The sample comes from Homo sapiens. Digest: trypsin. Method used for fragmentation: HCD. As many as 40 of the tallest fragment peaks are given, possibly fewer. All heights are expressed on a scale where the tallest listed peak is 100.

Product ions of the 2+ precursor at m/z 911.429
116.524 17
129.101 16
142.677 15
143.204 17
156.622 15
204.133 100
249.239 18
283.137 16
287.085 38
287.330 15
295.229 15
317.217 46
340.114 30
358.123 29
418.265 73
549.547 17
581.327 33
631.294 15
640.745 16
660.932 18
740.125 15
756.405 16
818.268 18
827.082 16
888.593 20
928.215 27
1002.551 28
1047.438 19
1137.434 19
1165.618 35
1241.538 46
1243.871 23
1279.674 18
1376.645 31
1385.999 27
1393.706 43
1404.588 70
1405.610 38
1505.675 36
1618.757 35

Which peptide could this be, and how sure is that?
[+42.0106]-EDAANNYARGHYTIGK - 0.99

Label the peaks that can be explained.
129.101 (y1-H2O), 204.133 (y2), 287.085 (b2), 317.217 (y3), 340.114 (b3-H2O), 358.123 (b3), 418.265 (y4), 581.327 (y5), 1002.551 (y9), 1047.438 (b9), 1165.618 (y10), 1241.538 (b11), 1279.674 (y11), 1376.645 (y12-NH3), 1393.706 (y12), 1404.588 (b12)